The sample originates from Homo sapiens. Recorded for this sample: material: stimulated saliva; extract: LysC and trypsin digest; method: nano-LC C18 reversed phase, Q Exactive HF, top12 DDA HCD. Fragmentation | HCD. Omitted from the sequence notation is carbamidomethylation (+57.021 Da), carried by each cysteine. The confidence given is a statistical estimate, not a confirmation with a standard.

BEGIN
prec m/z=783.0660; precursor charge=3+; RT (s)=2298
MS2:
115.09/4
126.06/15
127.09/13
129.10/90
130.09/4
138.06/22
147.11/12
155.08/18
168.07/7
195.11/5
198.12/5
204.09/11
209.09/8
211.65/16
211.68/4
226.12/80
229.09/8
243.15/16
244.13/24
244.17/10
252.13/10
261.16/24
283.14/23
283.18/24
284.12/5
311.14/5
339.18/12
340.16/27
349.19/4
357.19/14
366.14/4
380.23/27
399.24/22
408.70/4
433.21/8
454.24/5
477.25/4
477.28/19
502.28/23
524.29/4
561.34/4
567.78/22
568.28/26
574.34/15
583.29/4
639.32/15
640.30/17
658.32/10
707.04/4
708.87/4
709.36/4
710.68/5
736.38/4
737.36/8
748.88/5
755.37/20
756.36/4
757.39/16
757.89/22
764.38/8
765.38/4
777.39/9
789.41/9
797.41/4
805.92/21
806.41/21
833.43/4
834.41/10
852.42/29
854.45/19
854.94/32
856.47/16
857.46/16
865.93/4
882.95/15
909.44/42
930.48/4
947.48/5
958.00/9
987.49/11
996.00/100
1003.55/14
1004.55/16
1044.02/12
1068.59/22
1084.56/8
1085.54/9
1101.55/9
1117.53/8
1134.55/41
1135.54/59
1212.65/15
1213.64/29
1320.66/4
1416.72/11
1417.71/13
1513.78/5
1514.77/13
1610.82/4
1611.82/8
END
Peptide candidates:
1. GGNKPQGPPPPGKPQ[Deamidated]GPPPQGDNK [90%]
2. GGNKPQ[Deamidated]GPPPPGKPQGPPPQGDNK [10%]
Same sequence; the site is what is uncertain.
PTMs: deamidation on Q15; Theoretical neutral mass: 2346.1717 Da; Explained intensity: 69%; Cleavages seen: 17 of 23; Source protein: Basic salivary proline-rich protein 2 (PRB2, P02812); Organism: Homo sapiens; Order not fixed by the main ion series: G1-N3, Q6-G7, P14-Q15, P19-Q20, G21-D22
Identified fragments under the best match: GP-CO internal 127.09, y(1)-H2O 129.10, y(1)-NH3 130.09, y(1) 147.11, GP internal 155.08, PP internal 195.11, PQ-CO internal 198.12, PQ internal 226.12, b(3) 229.09, y(2)-H2O 243.15, y(2)-NH3 244.13, GPP internal 252.13, y(2) 261.16, b(6)-NH3(2+) 283.14, PGK internal 283.18, PQ[Deamidated]G internal 284.12, b(4)-H2O 339.18, b(4)-NH3 340.16, GPPP internal 349.19, b(4) 357.19, PPGK internal 380.23, b(9)-NH3(2+) 408.70, y(4) 433.21, b(5) 454.24, PQGPP internal 477.25, PPPGK internal 477.28, y(11)(2+) 568.28, PPPPGK internal 574.34, b(7) 639.32, y(6)-H2O 640.30, y(6) 658.32, y(21)(3+) 707.04, y(14)(2+) 709.36, b(8) 736.38, y(7)-H2O 737.36, y(15)-H2O(2+) 748.88, y(7) 755.37, y(15)(2+) 757.89, precursor-NH3(3+) 777.39, y(16)-H2O(2+) 797.41, y(16)(2+) 806.41, b(9) 833.43, y(8)-H2O 834.41, y(8) 852.42, y(17)(2+) 854.94, y(9) 909.44, b(10) 930.48, y(19)(2+) 947.48, b(20)(2+) 958.00, y(20)-NH3(2+) 987.49, y(20)(2+) 996.00, b(22)(2+) 1044.02, b(12) 1084.56, y(11)-H2O 1117.53, y(11) 1135.54, b(13) 1212.65, y(13) 1320.66, y(14) 1417.71, y(15) 1514.77, y(16) 1611.82